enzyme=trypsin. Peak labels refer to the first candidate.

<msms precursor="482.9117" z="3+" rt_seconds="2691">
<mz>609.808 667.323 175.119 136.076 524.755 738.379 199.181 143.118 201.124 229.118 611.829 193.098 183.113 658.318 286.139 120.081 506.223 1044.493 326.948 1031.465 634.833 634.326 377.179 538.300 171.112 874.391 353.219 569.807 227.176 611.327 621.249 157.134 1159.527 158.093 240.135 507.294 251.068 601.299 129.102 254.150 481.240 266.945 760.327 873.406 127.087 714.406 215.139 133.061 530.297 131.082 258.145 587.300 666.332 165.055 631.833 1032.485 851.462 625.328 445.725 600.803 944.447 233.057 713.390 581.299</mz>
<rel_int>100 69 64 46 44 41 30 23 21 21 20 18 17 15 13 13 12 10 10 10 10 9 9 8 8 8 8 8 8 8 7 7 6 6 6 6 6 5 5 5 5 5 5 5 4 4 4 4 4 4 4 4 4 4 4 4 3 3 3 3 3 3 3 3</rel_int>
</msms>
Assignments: 143.118 = internal-GI-CO | 158.093 = y1-NH3 | 171.112 = internal-GI | 175.119 = y1 | 201.124 = a2 | 229.118 = b2 | 258.145 = a3 | 286.139 = b3 | 377.179 = y3 | 445.725 = y7^2 | 481.240 = y8^2 | 506.223 = y4 | 524.755 = y9^2 | 581.299 = y10^2 | 600.803 = y11-H2O^2 | 601.299 = y11-NH3^2 | 609.808 = y11^2 | 621.249 = y5 | 658.318 = y12-H2O^2 | 667.323 = y12^2 | 760.327 = y6-NH3 | 873.406 = y7-NH3 | 944.447 = y8-NH3
Peptide matches:
  LDGISAIRDESDR | medium, 80%
  IDGISAIRDESDR | very low, 20%
These differ only by I and L, which have the same mass.